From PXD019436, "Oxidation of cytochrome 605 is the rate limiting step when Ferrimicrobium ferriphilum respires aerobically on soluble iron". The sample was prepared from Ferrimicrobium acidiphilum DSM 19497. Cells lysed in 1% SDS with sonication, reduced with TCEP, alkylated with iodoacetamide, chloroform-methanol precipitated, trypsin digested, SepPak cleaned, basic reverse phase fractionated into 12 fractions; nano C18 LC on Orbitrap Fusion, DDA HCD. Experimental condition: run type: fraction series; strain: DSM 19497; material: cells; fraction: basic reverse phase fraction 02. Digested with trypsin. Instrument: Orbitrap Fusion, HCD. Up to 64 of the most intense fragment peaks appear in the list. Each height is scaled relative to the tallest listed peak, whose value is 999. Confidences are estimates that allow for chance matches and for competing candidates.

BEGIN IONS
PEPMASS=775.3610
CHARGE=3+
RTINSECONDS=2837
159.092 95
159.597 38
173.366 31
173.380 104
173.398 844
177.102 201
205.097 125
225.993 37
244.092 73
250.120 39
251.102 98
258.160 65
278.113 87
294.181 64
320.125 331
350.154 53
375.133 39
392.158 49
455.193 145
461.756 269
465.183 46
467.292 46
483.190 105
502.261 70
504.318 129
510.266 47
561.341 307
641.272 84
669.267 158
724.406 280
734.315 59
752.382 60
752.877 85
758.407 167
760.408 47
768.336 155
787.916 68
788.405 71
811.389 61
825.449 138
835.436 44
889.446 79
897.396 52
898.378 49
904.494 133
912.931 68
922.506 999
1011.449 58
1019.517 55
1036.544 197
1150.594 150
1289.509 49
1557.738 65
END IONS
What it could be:
1) GFDYWVENYNNPTYGPLFK	secure, 99%
Chemical formula: C112H146N24O31
Error: +1.1 ppm
Explained intensity: 65%
Organism: Ferrimicrobium acidiphilum
Termini: one end was not made by the enzyme
Order not fixed by the main ion series: G1-F2, E7-Y9, P16-L17, F18-K19
Labelled peaks: 294.181 [y2], 504.318 [y4], 561.341 [y5], 724.406 [y6], 825.449 [y7], 922.506 [y8], 461.756 [y8++], 1036.544 [y9], 1150.594 [y10], 205.097 [b2], 320.125 [b3], 483.190 [b4], 669.267 [b5], 768.336 [b6], 904.494 [y8-H2O], 1019.517 [y9-NH3], 510.266 [y9-NH3++], 912.931 [y15-NH3++], 465.183 [b4-H2O], 177.102 [a2], 455.193 [a4], 641.272 [a5], 244.092 [internal EN], 250.120 [internal NY-CO], 278.113 [internal NY], 392.158 [internal NYN], 159.092 [Imm-W]